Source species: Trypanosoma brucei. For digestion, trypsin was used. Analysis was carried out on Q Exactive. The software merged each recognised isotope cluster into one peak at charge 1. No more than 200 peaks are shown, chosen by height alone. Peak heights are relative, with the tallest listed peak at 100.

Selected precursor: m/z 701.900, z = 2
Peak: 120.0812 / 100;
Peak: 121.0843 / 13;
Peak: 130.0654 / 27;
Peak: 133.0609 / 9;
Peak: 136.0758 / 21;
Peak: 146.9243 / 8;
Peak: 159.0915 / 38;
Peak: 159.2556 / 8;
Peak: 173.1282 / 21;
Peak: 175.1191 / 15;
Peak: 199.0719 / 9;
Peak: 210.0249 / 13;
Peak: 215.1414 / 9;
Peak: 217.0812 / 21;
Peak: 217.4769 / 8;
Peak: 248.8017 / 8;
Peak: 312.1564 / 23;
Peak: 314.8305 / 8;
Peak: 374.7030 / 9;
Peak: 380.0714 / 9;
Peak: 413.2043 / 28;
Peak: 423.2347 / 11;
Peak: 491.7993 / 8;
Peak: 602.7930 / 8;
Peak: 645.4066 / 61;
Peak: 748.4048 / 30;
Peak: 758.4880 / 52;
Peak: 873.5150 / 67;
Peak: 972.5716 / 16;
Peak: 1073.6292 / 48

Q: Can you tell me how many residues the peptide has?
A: Residue count: 12.

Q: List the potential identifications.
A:
#1 DTLTVDLPLFLR	confident

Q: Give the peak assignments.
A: 120.08 Imm-F | 873.52 y7 | 645.41 y5 | 758.49 y6 | 1073.63 y9 | 413.20 b4-18 | 312.16 b3-18 | 217.08 b2 | 175.12 y1 | 121.08 Imm-F+i | 199.07 b2-18